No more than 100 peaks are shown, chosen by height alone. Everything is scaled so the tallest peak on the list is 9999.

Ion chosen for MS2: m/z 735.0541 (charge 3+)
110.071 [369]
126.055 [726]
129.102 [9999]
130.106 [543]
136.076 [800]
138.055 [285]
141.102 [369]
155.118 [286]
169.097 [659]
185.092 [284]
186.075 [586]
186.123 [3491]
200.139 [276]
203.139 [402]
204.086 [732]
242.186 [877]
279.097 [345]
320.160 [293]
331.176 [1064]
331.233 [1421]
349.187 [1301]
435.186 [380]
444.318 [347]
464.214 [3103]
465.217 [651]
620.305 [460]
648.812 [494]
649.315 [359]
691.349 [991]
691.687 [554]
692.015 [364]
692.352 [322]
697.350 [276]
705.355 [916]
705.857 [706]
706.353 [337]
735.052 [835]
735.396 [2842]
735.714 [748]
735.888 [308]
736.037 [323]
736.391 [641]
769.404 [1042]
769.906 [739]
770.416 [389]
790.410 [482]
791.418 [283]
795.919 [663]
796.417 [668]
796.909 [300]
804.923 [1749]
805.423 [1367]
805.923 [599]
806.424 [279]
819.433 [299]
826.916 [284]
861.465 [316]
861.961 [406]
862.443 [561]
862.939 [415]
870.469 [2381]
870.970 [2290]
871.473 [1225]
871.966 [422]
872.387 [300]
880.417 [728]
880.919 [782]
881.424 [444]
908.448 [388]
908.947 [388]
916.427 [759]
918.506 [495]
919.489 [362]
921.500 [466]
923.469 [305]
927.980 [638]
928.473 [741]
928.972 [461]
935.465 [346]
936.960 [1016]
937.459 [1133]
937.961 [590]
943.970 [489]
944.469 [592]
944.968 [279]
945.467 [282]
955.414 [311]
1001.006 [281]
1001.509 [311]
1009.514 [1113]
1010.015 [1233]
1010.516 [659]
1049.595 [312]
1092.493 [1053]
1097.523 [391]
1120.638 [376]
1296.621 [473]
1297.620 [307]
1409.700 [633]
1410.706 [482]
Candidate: GKYDPSGSYKAKYDAQLKAL, almost certain
Monoisotopic mass: 2202.1321 Da
Mass error: +3.8 ppm
Share of listed intensity explained: 40%
Bond coverage: 10 of 19
Fragment annotation: 186.123 b2, 464.214 b4, 870.469 y16 2+, 870.970 y16 2+ 13C, 331.233 y3, 349.187 b3, 1010.015 y18 2+ 13C, 871.473 y16 2+ 13C2, 937.459 b17 2+ 13C, 1009.514 y18 2+, 331.176 b3-H2O, 936.960 b17 2+, 735.052 precursor 3+, 136.076 imm. Y, 880.919 b16 2+ 13C, 880.417 b16 2+, 169.097 b2-NH3, 1010.516 y18 2+ 13C2, 465.217 b4 13C, 927.980 y17 2+, 937.961 b17 2+ 13C2, 921.500 y8, 620.305 internal-PSGSYK, 881.424 b16 2+ 13C2, 861.961 y16-NH3 2+, 203.139 y2, 1120.638 y10, 444.318 y4, 861.465 y16-H2O 2+, 1049.595 y9, 955.414 b9, 1001.509 b18 2+ 13C, 1001.006 b18 2+

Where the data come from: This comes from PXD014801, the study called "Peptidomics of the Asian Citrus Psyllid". Sampled organism(s): Diaphorina citri. Digestion protocol: none (no protease). MS/MS acquired on Orbitrap Fusion Lumos.